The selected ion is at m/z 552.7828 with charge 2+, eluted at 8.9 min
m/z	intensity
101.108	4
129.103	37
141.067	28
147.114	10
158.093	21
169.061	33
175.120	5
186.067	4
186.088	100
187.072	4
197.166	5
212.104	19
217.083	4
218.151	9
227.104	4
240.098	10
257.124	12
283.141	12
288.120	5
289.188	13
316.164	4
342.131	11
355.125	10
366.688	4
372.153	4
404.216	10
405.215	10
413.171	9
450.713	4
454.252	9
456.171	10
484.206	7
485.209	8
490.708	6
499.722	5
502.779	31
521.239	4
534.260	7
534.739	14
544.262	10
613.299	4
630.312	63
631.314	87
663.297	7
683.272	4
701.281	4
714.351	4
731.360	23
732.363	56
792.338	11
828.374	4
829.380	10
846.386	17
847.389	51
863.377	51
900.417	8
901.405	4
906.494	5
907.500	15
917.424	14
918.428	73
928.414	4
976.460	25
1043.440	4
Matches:
1. KLAEEETER: high, 90%
Calculated mass: 1103.5459 Da; Mass error: +4.7 ppm; Source protein: ATP-dependent Clp protease ATP-binding subunit ClpC (SAMN02745219_02750, A0A1M6JZ95); Protein positions: 495-503; Observed mass: 1103.551 Da; Residues the ladder does not order: T7-E8
Peaks accounted for: 175.120 (y1); 405.215 (y3); 663.297 (y5); 792.338 (y6); 863.377 (y7); 976.460 (y8); 158.093 (y1-NH3); 101.108 (a1)
Likely also present: ANADTPEDAAK [z=2] - 147.114 (y1); 186.088 (b2); 218.151 (y2); 257.124 (b3); 289.188 (y3); 372.153 (b4); 404.216 (y4); 630.312 (y6); 731.360 (y7); 846.386 (y8); 917.424 (y9)

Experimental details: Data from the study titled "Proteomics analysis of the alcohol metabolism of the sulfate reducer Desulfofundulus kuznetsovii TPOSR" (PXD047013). Species sampled: Desulfofundulus sp. TPOSR. Experimental condition: strain: TPOSR (DSM 110707); genome: GCF_011393055.1; material: cells; treatment: lactate (20 mM) as electron donor; time: mid-exponential phase. The proteins had been digested by trypsin. Mass spectrometer: Orbitrap Exploris 480. Fragmentation method: HCD.